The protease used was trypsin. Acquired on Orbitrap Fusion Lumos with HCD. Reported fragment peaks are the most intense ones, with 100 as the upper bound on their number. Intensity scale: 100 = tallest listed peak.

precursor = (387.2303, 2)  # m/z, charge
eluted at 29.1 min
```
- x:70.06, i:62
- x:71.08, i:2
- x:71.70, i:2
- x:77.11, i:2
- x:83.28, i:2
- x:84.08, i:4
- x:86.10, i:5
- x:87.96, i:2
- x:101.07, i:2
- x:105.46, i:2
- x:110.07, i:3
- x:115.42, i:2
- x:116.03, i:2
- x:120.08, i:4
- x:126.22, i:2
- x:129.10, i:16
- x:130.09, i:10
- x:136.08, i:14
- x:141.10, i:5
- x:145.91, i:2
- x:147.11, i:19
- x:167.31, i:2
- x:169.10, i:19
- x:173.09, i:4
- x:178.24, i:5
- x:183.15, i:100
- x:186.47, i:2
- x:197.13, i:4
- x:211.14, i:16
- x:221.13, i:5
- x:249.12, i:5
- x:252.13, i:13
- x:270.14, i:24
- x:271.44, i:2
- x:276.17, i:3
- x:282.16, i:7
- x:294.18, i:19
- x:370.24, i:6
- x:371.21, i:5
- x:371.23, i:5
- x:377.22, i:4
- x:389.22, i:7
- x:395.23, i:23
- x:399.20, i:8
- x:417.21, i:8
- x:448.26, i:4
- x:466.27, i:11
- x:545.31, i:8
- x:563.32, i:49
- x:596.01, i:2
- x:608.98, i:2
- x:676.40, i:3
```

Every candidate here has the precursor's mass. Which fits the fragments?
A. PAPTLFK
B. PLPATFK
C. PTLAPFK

Choose B, PLPATFK.

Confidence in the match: very high, 99%
Peaks accounted for:
147.11 y1
294.18 y2
395.23 y3
466.27 y4
563.32 y5
282.16 y5++
676.40 y6
211.14 b2
129.10 y1-H2O
130.09 y1-NH3
276.17 y2-H2O
377.22 y3-H2O
448.26 y4-H2O
545.31 y5-H2O
183.15 a2
141.10 PA-CO internal
169.10 PA internal
173.09 AT internal
221.13 TF-CO internal
249.12 TF internal
252.13 PAT-H2O internal
270.14 PAT internal
417.21 PATF internal
70.06 imm. P
84.08 imm. K-NH3
86.10 imm. L/I
120.08 imm. F